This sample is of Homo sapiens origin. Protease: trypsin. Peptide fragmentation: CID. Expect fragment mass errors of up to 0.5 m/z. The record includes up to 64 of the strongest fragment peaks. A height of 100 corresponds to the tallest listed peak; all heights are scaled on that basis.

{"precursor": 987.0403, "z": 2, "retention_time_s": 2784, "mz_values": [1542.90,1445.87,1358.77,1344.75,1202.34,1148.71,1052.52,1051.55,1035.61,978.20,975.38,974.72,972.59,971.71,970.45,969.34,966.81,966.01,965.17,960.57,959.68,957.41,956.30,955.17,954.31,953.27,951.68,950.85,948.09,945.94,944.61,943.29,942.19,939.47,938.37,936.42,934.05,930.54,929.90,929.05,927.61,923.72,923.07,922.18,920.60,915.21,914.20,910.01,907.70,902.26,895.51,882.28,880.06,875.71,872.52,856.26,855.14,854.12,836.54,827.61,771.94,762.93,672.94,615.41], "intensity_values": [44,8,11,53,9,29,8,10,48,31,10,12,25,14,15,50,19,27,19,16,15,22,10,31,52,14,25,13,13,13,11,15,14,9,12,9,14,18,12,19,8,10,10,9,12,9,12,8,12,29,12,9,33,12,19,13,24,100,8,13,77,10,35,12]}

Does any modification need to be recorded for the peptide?
Nope.

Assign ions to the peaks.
{"y(14) 2+": 771.94, "y(12)": 1344.75, "y(9)": 1035.61, "y(14)": 1542.90, "y(12) 2+": 672.94, "y(16) 2+": 880.06, "precursor-H2O 2+": 978.20, "y(10)": 1148.71, "y(8)": 872.52, "y(17) 2+": 930.54, "y(6)": 615.41, "b(9)-H2O": 920.60, "b(17) 2+": 914.20, "b(12)": 1358.77, "y(13)": 1445.87, "y(15) 2+": 836.54}

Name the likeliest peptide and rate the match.
1. ITSEPTPVIYTRPGNTVK | 99%

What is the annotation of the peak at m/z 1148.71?
Identity of m/z 1148.71: y(10) - the last 10 residues (IYTRPGNTVK), charge 1+.

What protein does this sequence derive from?
Matrix-remodeling-associated protein 5 (MXRA5, Q9NR99), residues 2735 to 2752.

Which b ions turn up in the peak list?
b12 and b17.